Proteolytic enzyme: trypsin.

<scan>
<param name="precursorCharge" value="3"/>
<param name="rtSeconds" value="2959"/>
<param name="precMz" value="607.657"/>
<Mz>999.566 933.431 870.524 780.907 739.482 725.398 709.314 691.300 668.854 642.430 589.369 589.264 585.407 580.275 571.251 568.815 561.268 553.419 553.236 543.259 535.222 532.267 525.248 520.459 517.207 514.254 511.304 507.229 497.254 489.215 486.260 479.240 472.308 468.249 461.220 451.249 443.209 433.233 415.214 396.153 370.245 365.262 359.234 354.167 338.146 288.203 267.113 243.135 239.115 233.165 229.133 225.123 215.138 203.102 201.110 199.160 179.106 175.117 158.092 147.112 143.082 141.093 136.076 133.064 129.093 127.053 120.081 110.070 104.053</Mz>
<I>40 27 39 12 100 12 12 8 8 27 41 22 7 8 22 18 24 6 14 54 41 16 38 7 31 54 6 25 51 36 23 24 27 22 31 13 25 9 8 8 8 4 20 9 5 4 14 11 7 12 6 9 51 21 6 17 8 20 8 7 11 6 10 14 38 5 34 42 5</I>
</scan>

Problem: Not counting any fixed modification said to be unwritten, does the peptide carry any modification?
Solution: No.

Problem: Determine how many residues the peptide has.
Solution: A total of 16 residues.

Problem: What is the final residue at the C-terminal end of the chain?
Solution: Arginine, written R.

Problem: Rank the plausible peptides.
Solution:
1) EIELAEHEMPGLIAIR, secure, 99%

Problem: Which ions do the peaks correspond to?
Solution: y1 at 175.117, y2 at 288.203, y5 at 585.407, y6 at 642.430, y7 at 739.482, y7++ at 370.245, y8 at 870.524, y9 at 999.566, y10++ at 568.815, y12++ at 668.854, y13++ at 725.398, b2 at 243.135, y1-NH3 at 158.092, y14-H2O++ at 780.907, b2-H2O at 225.123, b3-H2O at 354.167, b8-H2O at 933.431, a2 at 215.138, int(AEH) at 338.146, int(EHE) at 396.153, M immonium at 104.053, H immonium at 110.070

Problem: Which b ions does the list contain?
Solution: b2.